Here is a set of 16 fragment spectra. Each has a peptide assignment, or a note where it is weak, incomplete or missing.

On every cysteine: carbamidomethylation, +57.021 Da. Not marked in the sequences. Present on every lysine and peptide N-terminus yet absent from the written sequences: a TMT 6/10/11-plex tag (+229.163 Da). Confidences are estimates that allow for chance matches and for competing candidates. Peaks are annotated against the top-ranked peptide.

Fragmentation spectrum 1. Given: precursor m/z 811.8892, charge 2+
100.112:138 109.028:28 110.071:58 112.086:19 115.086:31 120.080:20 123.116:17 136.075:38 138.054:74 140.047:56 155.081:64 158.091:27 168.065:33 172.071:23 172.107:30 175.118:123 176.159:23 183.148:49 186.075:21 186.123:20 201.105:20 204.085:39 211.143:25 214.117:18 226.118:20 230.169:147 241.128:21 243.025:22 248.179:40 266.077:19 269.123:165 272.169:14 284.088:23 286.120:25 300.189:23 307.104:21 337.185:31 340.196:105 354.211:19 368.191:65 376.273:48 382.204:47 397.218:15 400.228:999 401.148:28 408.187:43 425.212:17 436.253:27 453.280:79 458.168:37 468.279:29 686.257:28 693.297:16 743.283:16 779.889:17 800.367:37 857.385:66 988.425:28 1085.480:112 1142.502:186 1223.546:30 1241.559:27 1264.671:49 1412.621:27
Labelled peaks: none
Proposed sequence: unidentified

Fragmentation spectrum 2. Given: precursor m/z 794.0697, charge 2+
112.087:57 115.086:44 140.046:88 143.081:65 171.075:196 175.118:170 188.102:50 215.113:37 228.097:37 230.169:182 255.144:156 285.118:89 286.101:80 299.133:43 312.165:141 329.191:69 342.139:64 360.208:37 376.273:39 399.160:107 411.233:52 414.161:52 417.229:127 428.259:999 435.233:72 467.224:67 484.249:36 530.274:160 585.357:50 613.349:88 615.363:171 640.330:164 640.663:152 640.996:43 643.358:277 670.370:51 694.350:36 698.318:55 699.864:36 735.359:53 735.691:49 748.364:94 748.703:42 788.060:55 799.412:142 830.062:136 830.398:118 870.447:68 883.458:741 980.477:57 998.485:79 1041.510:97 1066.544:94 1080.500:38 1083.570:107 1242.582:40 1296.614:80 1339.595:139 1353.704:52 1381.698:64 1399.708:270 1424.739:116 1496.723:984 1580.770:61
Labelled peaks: none
Proposed sequence: not identified

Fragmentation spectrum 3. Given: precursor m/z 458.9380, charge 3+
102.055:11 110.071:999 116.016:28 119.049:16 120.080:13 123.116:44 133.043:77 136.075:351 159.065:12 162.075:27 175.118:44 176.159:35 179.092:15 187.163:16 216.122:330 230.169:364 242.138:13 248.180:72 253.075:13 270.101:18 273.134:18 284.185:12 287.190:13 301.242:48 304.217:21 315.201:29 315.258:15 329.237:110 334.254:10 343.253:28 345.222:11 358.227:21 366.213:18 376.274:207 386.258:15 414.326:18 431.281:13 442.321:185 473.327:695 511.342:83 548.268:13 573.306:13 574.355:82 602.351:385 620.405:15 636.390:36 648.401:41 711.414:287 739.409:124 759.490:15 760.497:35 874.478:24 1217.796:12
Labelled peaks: none
Proposed sequence: no reliable match

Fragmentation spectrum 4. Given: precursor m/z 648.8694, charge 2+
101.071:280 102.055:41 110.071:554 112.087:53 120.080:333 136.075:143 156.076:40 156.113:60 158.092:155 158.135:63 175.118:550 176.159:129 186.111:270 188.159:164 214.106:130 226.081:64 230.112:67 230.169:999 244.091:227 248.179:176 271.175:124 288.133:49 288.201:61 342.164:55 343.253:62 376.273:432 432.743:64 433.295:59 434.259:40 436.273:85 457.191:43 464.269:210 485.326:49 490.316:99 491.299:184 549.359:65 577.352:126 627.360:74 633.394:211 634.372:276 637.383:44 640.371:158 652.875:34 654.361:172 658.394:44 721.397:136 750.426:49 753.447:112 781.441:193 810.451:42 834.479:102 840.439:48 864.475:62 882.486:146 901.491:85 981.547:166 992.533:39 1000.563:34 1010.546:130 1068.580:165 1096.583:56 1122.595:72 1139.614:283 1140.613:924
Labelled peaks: none
Proposed sequence: not identified

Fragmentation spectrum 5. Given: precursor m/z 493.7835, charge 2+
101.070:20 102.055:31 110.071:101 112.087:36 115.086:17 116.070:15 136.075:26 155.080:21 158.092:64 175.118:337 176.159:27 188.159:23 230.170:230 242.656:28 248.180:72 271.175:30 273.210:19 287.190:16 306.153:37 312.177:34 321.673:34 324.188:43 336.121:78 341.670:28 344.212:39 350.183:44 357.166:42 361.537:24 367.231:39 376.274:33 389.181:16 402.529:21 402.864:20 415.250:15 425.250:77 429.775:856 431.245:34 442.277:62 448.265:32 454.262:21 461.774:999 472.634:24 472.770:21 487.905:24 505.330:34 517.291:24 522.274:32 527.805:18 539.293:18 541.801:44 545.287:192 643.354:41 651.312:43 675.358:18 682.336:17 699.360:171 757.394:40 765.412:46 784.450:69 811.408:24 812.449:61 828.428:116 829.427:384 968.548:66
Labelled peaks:
y1+ +R 175.118
y4+ +PGI 442.277
y6+ +SN 643.354
b1+ +N 344.212
b2+ +S 431.245
b3+ +N 545.287
b5+ +PG 699.360
b6+ +I 812.449
y1-NH3+ 158.092
y2-NH3+ 271.175
y4-NH3+ 425.250
y5-NH3+ 539.293
b5-NH3+ 682.336
a3+ 517.291
a6+ 784.450
imm(R-NH3) 112.087
intact tag 230.170
Proposed sequence: NSNPGIR
Reliability: 70%
Lower-ranked matches: n/a

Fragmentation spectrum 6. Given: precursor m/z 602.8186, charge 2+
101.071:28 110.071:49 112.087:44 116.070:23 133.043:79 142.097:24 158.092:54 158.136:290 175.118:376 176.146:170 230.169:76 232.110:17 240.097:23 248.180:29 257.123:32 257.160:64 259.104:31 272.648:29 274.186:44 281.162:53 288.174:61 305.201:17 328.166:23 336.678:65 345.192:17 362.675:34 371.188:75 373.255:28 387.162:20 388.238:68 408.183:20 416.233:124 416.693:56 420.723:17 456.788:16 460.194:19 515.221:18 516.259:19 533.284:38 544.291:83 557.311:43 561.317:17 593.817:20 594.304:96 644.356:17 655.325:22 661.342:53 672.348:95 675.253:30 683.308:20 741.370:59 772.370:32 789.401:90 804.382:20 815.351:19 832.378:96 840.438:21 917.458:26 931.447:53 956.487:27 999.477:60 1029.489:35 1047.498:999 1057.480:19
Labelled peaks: none
Proposed sequence: none found

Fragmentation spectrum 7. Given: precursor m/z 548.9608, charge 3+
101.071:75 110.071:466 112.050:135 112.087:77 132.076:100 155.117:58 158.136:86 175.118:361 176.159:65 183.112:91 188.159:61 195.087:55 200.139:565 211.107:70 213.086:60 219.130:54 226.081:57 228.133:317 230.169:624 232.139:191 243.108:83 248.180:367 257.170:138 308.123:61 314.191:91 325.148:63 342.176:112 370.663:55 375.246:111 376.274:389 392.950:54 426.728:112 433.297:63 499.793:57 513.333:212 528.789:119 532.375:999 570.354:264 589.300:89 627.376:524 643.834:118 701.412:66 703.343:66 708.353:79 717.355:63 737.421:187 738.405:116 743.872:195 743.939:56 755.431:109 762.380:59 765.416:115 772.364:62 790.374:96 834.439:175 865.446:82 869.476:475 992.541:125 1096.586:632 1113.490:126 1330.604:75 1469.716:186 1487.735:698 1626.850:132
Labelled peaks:
y1+ +R 175.118
y2+ +K 532.375
y7++ 528.789
y9++ +TE 643.834
b3+ +ETE 589.300
b4+ +N 703.343
b5+ +S 790.374
b8+ +HAD 1113.490
y4-NH3+ 701.412
b5-H2O+ 772.364
a5+ 762.380
imm(H) 110.071
imm(R-NH3) 112.087
intact tag 230.169
Proposed sequence: ETENSHADKR
Reliability: 75%
Lower-ranked matches: n/a

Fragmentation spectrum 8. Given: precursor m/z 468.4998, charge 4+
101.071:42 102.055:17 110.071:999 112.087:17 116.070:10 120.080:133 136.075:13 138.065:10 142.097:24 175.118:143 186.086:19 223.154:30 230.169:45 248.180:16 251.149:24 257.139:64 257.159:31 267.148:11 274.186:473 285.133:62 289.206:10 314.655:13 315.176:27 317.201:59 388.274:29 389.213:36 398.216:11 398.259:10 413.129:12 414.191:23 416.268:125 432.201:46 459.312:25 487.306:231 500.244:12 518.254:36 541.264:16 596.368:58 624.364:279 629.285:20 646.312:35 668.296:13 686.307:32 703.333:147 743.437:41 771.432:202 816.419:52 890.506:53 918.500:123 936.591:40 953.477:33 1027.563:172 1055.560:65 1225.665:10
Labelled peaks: none
Proposed sequence: unknown

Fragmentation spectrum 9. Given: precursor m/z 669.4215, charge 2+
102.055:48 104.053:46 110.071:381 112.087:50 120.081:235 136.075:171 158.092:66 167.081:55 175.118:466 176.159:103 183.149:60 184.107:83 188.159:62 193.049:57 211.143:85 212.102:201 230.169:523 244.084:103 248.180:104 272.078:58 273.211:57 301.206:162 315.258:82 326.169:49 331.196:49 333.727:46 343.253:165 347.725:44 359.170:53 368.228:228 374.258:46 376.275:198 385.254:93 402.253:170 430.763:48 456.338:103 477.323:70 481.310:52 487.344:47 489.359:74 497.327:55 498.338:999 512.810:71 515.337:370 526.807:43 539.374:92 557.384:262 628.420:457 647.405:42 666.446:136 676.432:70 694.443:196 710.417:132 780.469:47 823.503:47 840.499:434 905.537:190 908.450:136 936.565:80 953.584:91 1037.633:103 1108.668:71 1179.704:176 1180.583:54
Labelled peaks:
y1+ +R 175.118
y3+ +PL 385.254
y4+ +L 498.338
y6+ +PD 710.417
y7+ +I 823.503
y9+ +TL 1037.633
b1+ +A 301.206
b2+ +T 402.253
b3+ +L 515.337
b4+ +I 628.420
b6+ +PD 840.499
b7+ +L 953.584
y1-NH3+ 158.092
y3-NH3+ 368.228
y4-NH3+ 481.310
b3-H2O+ 497.327
a1+ 273.211
a2+ 374.258
a3+ 487.344
int. IP-CO 183.149
int. IP 211.143
int. IPD 326.169
imm(R-NH3) 112.087
intact tag 230.169
Proposed sequence: ATLIPDLPLR
Reliability: 95%
Lower-ranked matches: n/a
Mods: only the fixed ones; Elemental formula: C59[13C]4H109N14[15N]O16; Mass error: +0.2 ppm; Taxon: Nematostella vectensis

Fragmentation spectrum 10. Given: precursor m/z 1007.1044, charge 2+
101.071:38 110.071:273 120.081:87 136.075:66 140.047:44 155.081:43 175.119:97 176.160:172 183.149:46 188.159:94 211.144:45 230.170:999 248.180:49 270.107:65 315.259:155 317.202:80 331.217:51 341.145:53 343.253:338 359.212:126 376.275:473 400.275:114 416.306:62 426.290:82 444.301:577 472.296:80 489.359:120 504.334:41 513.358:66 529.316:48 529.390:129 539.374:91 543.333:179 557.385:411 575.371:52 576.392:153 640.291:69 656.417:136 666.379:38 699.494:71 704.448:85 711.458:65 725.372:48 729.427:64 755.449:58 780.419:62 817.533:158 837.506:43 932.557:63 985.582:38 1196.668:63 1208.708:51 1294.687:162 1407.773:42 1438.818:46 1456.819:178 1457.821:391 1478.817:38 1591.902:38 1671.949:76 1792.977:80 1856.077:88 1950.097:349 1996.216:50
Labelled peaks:
y1+ +K 376.275
y2+ +L 489.359
y3+ +S 576.392
y4+ +Q 704.448
y5+ +L 817.533
y6+ +D 932.557
y11+ 1456.819
b1+ +L 343.253
b2+ +T 444.301
b3+ +L 557.385
b5+ +PG 711.458
b9+ 1196.668
y11-H2O+ 1438.818
b2-H2O+ 426.290
b3-H2O+ 539.374
a1+ 315.259
a2+ 416.306
a3+ 529.390
int. PGLQED 640.291
imm(Q) 101.071
intact tag 230.170
Proposed sequence: LTLPGLQEDLQSLK
Reliability: 99%
Lower-ranked matches: n/a
Mods: only the fixed ones; Elemental formula: C85[13C]8H159N19[15N]2O27; Mass error: +0.9 ppm; Taxon: Nematostella vectensis

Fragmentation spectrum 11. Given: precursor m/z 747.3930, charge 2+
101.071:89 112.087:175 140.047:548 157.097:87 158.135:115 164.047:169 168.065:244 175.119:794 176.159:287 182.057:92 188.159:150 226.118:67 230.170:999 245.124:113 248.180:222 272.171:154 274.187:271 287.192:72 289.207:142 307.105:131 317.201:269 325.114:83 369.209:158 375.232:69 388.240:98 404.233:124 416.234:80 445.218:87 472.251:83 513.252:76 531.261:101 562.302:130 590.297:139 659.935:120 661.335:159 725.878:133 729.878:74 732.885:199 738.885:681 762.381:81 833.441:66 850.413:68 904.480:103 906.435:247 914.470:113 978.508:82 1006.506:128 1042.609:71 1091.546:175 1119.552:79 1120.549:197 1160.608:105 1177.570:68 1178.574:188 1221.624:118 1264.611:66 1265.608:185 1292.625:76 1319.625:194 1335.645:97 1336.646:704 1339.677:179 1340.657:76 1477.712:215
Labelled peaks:
y1+ +R 175.119
y3+ +LS 375.232
y8+ 833.441
y9+ +A 904.480
y12+ +SGE 1177.570
b1+ +S 317.201
b2+ +S 404.233
b4+ +GE 590.297
b5+ +A 661.335
b6+ +T 762.381
b8+ +SG 906.435
b10+ +VN 1119.552
y2-NH3+ 245.124
y4-NH3+ 472.251
a1+ 289.207
a4+ 562.302
a10+ 1091.546
precursor-NH3++ 738.885
imm(R-NH3) 112.087
intact tag 230.170
Proposed sequence: SSGEATSGVNLSR
Reliability: 95%
Lower-ranked matches: n/a
Mods: only the fixed ones; Elemental formula: C57[13C]4H105N18[15N]O24; Mass error: +2.0 ppm; Taxon: Nematostella vectensis

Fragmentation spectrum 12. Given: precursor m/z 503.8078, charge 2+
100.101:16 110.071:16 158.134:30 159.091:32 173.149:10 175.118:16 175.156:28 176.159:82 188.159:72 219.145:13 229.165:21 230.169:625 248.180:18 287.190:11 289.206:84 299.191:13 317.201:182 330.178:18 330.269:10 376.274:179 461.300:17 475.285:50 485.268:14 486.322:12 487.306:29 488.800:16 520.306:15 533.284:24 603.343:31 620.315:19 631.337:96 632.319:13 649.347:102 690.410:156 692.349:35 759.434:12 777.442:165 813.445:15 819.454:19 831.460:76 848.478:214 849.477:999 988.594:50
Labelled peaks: none
Proposed sequence: unassigned

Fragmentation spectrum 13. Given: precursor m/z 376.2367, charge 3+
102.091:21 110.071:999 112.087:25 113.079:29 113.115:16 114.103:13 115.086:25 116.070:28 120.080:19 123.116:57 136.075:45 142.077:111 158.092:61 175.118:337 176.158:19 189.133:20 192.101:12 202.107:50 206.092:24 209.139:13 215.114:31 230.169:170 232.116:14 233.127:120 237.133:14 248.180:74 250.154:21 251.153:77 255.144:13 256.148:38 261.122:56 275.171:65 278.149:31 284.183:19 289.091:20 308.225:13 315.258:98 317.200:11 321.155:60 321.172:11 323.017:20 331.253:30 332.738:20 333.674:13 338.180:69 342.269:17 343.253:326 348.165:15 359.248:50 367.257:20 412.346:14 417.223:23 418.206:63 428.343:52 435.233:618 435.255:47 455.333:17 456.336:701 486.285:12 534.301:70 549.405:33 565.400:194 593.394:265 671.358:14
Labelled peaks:
y1+ +R 175.118
y2+ +Y 338.180
y3+ +P 435.233
y4+ +V 534.301
y5+ +H 671.358
b1+ +I 343.253
b2+ +L 456.336
b3+ +H 593.394
y1-NH3+ 158.092
y2-NH3+ 321.155
y3-H2O+ 417.223
y3-NH3+ 418.206
a1+ 315.258
a2+ 428.343
a3+ 565.400
int. HV-CO 209.139
int. PY-CO 233.127
int. HV 237.133
int. PY 261.122
imm(H) 110.071
imm(R-NH3) 112.087
imm(Y) 136.075
intact tag 230.169
Proposed sequence: ILHVPYR
Reliability: 95%
Lower-ranked matches: n/a
Mods: only the fixed ones; Elemental formula: C51[13C]4H88N13[15N]O11; Mass error: +1.9 ppm; Taxon: Nematostella vectensis

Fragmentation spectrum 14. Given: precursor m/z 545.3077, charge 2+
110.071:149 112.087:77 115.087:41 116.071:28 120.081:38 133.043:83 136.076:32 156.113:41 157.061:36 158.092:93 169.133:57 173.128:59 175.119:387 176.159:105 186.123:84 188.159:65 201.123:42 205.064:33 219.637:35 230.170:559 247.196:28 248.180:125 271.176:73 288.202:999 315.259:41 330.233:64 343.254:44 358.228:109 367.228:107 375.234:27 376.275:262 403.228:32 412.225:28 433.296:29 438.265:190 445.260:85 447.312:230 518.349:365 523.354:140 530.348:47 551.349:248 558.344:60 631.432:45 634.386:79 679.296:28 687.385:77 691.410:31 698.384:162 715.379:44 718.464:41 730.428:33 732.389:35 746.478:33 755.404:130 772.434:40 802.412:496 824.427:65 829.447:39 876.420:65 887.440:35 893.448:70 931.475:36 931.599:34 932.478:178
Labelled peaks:
y1+ +R 175.119
y2+ +L 288.202
y3+ +D 403.228
y6+ +SIE 732.389
b1+ +Q 358.228
b2+ +S 445.260
b3+ +I 558.344
b4+ +E 687.385
b5+ +D 802.412
y1-NH3+ 158.092
y2-NH3+ 271.176
a1+ 330.233
a3+ 530.348
imm(R-NH3) 112.087
intact tag 230.170
Proposed sequence: QSIEDLR
Reliability: 85%
Lower-ranked matches: n/a
Mods: only the fixed ones; Elemental formula: C43[13C]4H81N12[15N]O16; Mass error: -1.9 ppm; Taxon: Nematostella vectensis

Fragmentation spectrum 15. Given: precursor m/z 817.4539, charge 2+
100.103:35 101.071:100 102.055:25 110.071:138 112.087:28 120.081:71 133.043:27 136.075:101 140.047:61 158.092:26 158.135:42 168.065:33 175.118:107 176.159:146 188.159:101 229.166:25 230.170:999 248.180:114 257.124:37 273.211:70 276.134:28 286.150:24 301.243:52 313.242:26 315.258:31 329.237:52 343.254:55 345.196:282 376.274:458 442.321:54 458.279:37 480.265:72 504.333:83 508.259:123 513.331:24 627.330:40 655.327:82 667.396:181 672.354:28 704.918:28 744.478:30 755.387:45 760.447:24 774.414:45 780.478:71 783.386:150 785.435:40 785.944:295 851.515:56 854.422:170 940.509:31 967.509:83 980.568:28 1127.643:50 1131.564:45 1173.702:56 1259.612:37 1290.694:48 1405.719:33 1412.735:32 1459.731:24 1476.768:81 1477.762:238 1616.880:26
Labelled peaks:
y1+ +K 376.274
y2+ +Q 504.333
y3+ +Y 667.396
y4+ +I 780.478
y5+ +A 851.515
b1+ +D 345.196
b2+ +Y 508.259
b3+ +F 655.327
b4+ +Q 783.386
b5+ +A 854.422
b6+ +I 967.509
a2+ 480.265
a3+ 627.330
a4+ 755.387
imm(Q) 101.071
imm(F) 120.081
imm(Y) 136.075
intact tag 230.170
Proposed sequence: DYFQAIYQK
Reliability: 99%
Lower-ranked matches: n/a
Mods: only the fixed ones; Elemental formula: C72[13C]8H118N14[15N]2O20; Mass error: +0.9 ppm; Taxon: Nematostella vectensis

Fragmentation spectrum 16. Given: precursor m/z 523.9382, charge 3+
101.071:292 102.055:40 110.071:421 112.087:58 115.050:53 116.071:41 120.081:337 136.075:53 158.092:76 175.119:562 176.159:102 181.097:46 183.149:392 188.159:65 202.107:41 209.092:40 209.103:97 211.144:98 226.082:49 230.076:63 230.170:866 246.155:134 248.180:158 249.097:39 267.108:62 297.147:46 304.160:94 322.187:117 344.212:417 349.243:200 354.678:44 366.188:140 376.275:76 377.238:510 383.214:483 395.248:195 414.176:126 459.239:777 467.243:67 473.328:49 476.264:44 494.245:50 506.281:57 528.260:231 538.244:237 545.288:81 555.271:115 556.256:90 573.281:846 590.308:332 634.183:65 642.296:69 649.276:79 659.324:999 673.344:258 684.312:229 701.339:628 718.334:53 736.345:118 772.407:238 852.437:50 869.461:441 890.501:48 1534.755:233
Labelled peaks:
y1+ +R 175.119
y2+ +A 246.155
y3+ +H 383.214
y5+ +FE 659.324
y6+ +I 772.407
y7+ +P 869.461
b1+ +N 344.212
b2+ +D 459.239
b3+ +N 573.281
b4+ +Q 701.339
y1-NH3+ 158.092
y3-NH3+ 366.188
y4-H2O+ 494.245
y5-NH3+ 642.296
y7-NH3+ 852.437
b3-H2O+ 555.271
b3-NH3+ 556.256
b4-NH3+ 684.312
a3+ 545.288
a4+ 673.344
int. PI-CO 183.149
int. HA 209.103
int. PI 211.144
int. DN 230.076
int. EH-H2O 249.097
int. EH 267.108
int. FEH 414.176
imm(Q) 101.071
imm(E) 102.055
imm(H) 110.071
imm(R-NH3) 112.087
imm(F) 120.081
intact tag 230.170
Proposed sequence: NDNQPIFEHAR
Reliability: 99%
Lower-ranked matches: n/a
Mods: only the fixed ones; Elemental formula: C65[13C]4H105N20[15N]O21; Mass error: +1.9 ppm; Taxon: Nematostella vectensis

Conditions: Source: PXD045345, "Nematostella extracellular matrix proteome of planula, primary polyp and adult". Origin (species): Nematostella vectensis. Enzyme: trypsin. The experiment used Q Exactive as its mass spectrometer.